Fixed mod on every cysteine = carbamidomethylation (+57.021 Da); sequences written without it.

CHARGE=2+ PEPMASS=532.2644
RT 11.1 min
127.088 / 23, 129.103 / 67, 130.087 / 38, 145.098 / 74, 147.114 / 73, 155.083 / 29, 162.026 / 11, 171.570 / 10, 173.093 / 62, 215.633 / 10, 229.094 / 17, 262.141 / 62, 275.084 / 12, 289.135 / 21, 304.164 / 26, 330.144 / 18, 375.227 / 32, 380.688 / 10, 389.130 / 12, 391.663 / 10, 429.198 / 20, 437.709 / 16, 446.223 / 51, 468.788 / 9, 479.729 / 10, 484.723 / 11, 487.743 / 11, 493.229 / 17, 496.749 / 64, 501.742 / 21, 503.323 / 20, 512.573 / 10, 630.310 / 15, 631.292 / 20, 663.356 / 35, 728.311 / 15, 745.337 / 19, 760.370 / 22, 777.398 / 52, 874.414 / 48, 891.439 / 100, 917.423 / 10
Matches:
1. ATNNCKLDK	near certain, 99%
Modified residues: only the fixed ones | Formula: C42H74N14O16S | Theoretical neutral mass: 1062.5128 Da | Mass error: +1.4 ppm | Cleavages seen: 8 of 8 | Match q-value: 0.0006 | Protein: Eukaryotic translation initiation factor 3 subunit B (LOC113494682, A0A7E5VL21) | Position in protein: 126-134 | Protein's organism: Trichoplusia ni | Neutral mass: 1062.514 Da | Order taken from the database: none
Peaks accounted for: 129.103 is y1-H2O | 130.087 is y1-NH3 | 145.098 is a2 | 147.114 is y1 | 155.083 is b2-H2O | 173.093 is b2 | 229.094 is int. NN | 262.141 is y2 | 275.084 is int. NC | 289.135 is int. CK | 330.144 is int. TNN | 375.227 is y3 | 380.688 is y6-NH3^2+ | 389.130 is int. NNC | 437.709 is y7-NH3^2+ | 446.223 is y7^2+ | 487.743 is y8-H2O^2+ | 496.749 is y8^2+ | 503.323 is y4 | 663.356 is y5 | 760.370 is y6-NH3 | 777.398 is y6 | 874.414 is y7-NH3 | 891.439 is y7 | 917.423 is b8

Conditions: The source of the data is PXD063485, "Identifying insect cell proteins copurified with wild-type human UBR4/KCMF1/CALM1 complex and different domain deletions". The analysed material came from Trichoplusia ni. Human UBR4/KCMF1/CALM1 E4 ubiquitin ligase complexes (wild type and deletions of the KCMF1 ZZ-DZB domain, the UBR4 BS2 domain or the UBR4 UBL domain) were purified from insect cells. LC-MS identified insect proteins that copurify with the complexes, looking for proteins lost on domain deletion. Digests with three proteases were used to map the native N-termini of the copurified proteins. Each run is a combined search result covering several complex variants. Recorded for this sample: strain: High Five cells; material: purified recombinant human UBR4/KCMF1/CALM1 complex with copurified insect proteins; extract: HisTrap affinity and size-exclusion purification. Proteolysis: trypsin. Setup: Orbitrap Exploris 480, HCD.